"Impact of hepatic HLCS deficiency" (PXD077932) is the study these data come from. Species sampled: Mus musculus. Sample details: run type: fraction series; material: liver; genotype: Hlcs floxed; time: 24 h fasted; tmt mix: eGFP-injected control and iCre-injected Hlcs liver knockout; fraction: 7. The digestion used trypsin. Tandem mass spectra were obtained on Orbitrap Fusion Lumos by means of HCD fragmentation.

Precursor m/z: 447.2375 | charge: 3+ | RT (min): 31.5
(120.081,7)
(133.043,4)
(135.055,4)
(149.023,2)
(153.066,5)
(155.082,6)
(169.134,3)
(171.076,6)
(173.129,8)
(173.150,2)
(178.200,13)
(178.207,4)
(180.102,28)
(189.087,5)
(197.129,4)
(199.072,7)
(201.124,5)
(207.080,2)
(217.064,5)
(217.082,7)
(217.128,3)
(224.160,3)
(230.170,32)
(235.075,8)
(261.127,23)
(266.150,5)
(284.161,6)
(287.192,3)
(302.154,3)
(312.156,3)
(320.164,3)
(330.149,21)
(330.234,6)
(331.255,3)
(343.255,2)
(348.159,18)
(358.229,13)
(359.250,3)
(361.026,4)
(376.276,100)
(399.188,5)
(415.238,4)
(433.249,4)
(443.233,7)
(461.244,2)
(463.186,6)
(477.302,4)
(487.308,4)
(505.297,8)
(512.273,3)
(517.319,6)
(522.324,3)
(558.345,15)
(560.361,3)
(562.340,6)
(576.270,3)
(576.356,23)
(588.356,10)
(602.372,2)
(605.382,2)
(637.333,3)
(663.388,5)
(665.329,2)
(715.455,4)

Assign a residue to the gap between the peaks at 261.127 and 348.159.
Measured gap 87.032 versus residue mass 87.032: a match to serine (S).

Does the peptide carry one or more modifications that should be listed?
Yes. Modification entry: oxidation on M2 and a TMT 6/10/11-plex tag on K10.

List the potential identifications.
#1 IM[+15.9949]SIDTSEAK[+229.1629] [almost certain]

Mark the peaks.
y1 = 376.276, tag ion = 230.170, b2 = 261.127, y3 = 576.356, b3-H2O = 330.149, b3 = 348.159, y3-H2O = 558.345, int. SI-CO = 173.129, int. M[+15.9949]S = 235.075, b4-H2O = 443.233, int. DT-H2O = 199.072, int. DT = 217.082, int. TS-H2O = 171.076, b3-CH4SO = 284.161, int. M[+15.9949]SID = 463.186, y4 = 663.388, int. TS = 189.087, int. SI = 201.124, int. M[+15.9949]S-H2O = 217.064, a4 = 433.249, b2-CH4SO = 197.129, b5-CH4SO = 512.273, b5 = 576.270, y1-NH3 = 359.250, y2^2+ = 224.160, a3 = 320.164, b4 = 461.244, int. M[+15.9949]S-CO = 207.080

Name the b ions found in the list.
b2, b3, b4 and b5.

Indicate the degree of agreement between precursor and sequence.
With a calculated m/z of 447.2374, the error comes to +0.2 ppm.

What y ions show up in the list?
y1, y2, y3 and y4.

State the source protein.
Xanthine dehydrogenase/oxidase (Xdh, Q00519), residues 620 to 629.